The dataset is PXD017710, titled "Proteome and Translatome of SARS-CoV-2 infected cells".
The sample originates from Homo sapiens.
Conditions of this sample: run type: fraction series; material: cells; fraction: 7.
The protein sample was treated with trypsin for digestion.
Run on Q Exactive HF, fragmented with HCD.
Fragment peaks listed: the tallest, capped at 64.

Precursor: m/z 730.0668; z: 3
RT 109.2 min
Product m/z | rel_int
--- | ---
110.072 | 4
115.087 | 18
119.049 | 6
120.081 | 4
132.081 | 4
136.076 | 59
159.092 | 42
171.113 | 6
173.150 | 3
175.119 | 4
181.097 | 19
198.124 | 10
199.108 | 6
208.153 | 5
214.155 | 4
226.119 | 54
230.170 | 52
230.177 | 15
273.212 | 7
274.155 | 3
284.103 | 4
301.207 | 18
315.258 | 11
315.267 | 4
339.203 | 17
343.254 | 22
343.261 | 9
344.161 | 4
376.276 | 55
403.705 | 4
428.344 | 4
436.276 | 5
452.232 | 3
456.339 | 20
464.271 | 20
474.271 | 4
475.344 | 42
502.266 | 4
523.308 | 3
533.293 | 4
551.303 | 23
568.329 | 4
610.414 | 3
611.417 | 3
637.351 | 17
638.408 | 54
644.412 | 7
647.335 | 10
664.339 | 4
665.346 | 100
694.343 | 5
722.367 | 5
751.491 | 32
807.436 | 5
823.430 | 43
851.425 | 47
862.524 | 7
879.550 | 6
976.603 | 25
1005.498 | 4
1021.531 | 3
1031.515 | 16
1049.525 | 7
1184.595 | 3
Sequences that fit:
1. (tmt)-AYSNWPTYPQLYVK(tmt) (0.99)
Error: +0.7 ppm
Intensity explained: 80%
Backbone bonds with an ion: 12 of 13
Source protein: Glutaredoxin-3 (GLRX3, O76003)
Residues: 295-308
Taxon: Homo sapiens
Precursor neutral mass: 2187.179 Da
Residues whose order the peaks leave open: P6-T7
Fragment assignments:
665.35: b4
136.08: Y immonium
376.28: y1
638.41: y3
226.12: int PQ
230.17: cleaved tag
851.43: b5
823.43: a5
159.09: W immonium
475.34: y2
751.49: y4
976.60: y6
551.30: b3
464.27: b2
181.10: int PT-H2O
301.21: b1
339.20: int PQL
637.35: a4
1031.52: b7-H2O
198.12: int PQ-CO
647.34: b4-H2O
273.21: a1
862.52: y5-NH3
1049.53: b7
171.11: int PT-CO
879.55: y5
199.11: int PT
436.28: a2
533.29: b3-H2O
502.27: int YPQL
523.31: a3
1021.53: a7